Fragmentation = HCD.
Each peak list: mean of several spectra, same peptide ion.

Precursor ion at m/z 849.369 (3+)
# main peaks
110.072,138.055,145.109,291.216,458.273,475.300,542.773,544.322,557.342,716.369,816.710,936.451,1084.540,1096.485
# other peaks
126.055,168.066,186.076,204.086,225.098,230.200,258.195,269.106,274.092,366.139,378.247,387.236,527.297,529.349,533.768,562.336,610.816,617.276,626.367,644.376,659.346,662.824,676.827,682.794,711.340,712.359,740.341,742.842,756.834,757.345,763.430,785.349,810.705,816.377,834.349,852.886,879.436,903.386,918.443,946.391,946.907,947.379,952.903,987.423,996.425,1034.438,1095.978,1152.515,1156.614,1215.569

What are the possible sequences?
1. [iTRAQ4plex]-LEAVSHTSDMHC[Carbamidomethyl]GYGDS[Phospho]PSK[iTRAQ4plex] | secure

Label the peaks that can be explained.
110.072 imm. H, 145.109 intact tag, 225.098 SH internal, 230.200 a1, 258.195 b1, 269.106 MH internal, 291.216 y1, 378.247 y2, 387.236 b2, 458.273 b3, 475.300 y3, 529.349 a4, 533.768 b9-H2O²⁺, 542.773 b9²⁺, 544.322 y4-H3PO4, 557.342 b4, 617.276 y10-H3PO4²⁺, 626.367 b5-H2O, 644.376 b5, 659.346 y5-H3PO4, 676.827 b11²⁺, 682.794 y11-H3PO4²⁺, 716.369 y6-H3PO4, 756.834 b12²⁺, 757.345 b12²⁺ iso1, 763.430 b6-H2O, 785.349 b13²⁺, 816.710 prec-H3PO4³⁺, 834.349 y14-H3PO4²⁺, 879.436 y7-H3PO4, 936.451 y8-H3PO4, 946.391 y16-H3PO4²⁺, 946.907 y16-H3PO4²⁺ iso1, 952.903 b16²⁺, 987.423 b17-H3PO4²⁺, 1034.438 y8, 1084.540 b9, 1095.978 y19-H3PO4²⁺, 1096.485 y9-H3PO4, 1215.569 b10